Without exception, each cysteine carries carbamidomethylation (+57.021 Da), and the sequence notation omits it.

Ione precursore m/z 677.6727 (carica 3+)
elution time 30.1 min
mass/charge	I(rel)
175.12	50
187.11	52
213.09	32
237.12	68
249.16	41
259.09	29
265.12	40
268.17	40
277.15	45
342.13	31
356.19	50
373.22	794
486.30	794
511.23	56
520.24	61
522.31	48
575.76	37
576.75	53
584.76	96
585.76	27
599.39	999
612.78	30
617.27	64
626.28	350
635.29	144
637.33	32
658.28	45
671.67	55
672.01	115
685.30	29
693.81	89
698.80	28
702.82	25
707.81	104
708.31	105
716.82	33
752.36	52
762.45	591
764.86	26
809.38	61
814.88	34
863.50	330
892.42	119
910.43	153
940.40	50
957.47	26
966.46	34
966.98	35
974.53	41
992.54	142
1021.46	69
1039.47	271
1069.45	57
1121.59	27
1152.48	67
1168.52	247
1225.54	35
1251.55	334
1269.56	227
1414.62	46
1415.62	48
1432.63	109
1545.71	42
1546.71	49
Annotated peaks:
y1 175.12
b2 187.11
internal TY-CO 237.12
internal YL-CO 249.16
internal EE 259.09
internal TY 265.12
b3-H2O 268.17
internal YL 277.15
y3-NH3 356.19
y3 373.22
y4 486.30
b10-H2O++ 511.23
b10++ 520.24
b5 522.31
b11-H2O++ 575.76
b11++ 584.76
y5 599.39
b12-H2O++ 626.28
b12++ 635.29
b6 637.33
prec-H2O+++ 671.67
prec-H2O+++ isotope 672.01
b13-H2O++ 707.81
b13-H2O++ isotope 708.31
b13++ 716.82
b7 752.36
y6 762.45
b8 809.38
y14-H2O++ 814.88
y7 863.50
b9-H2O 892.42
b9 910.43
y17-H2O++ 957.47
y8-H2O 974.53
y8 992.54
b10-H2O 1021.46
b10 1039.47
y9 1121.59
b11 1168.52
b12-H2O 1251.55
b12 1269.56
b13-H2O 1414.62
b13-H2O isotope 1415.62
b13 1432.63
b14 1545.71
b14 isotope 1546.71
Proposed peptides:
#1 VSVVHDDGTEETYLLPTR - firm, 99%
PTMs: none
Chemical formula: C88H139N23O32
Mass error: +0.3 ppm
Bonds covered: 13 of 17
Organism: Ferrimicrobium acidiphilum
Neutral mass: 2029.996 Da

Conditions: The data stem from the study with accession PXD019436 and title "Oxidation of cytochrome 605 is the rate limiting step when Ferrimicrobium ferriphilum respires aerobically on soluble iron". Derived from Ferrimicrobium acidiphilum DSM 19497. Sample conditions: strain: DSM 19497; material: cells. Digest: trypsin. Spectra were recorded on Orbitrap Fusion using HCD fragmentation.